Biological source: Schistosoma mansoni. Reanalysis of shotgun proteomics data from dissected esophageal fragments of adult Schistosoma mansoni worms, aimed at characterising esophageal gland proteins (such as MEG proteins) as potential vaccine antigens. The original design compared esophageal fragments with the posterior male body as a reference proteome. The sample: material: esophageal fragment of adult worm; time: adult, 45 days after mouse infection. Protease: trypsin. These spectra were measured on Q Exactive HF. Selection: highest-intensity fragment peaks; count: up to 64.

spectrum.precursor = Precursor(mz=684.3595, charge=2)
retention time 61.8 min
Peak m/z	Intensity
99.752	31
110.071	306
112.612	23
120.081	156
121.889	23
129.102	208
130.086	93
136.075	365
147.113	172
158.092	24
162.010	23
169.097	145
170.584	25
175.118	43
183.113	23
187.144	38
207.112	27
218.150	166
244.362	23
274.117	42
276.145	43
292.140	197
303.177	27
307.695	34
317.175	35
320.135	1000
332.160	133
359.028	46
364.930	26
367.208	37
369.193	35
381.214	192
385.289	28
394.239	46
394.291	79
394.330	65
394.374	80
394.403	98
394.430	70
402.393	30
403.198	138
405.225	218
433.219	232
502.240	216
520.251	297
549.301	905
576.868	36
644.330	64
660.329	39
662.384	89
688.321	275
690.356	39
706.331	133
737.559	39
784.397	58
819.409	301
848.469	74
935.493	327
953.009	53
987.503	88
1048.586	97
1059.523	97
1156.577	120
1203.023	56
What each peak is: y1 (147.113), y2 (218.150), y3 (381.214), y5 (549.301), y6 (662.384), y7 (848.469), y8 (935.493), y9 (1048.586), b3 (320.135), b4 (433.219), b5 (520.251), b6 (706.331), b7 (819.409), b9 (987.503), y1-H2O (129.102), y1-NH3 (130.086), b5-H2O (502.240), b6-H2O (688.321), a3 (292.140), a4 (405.225), internal PA (169.097), internal SW (274.117), internal PAY (332.160), internal PAYA (403.198), immonium H (110.071), immonium Y (136.075)
Proposed peptide: [Gln->pyro-Glu]-QAHLSWLPAYAK [99%]
Modifications: cyclisation to pyroglutamate on the N-terminus; Monoisotopic mass: 1366.7034 Da; Error: +0.8 ppm; Share of listed intensity explained: 78%; Bond coverage: 8 of 11; From protein: DUF3421 domain-containing protein (G4V6M3); Position in protein: 9-20; Observed mass: 1366.704 Da; Stretches of unproven order: Q1-H3, P8-A9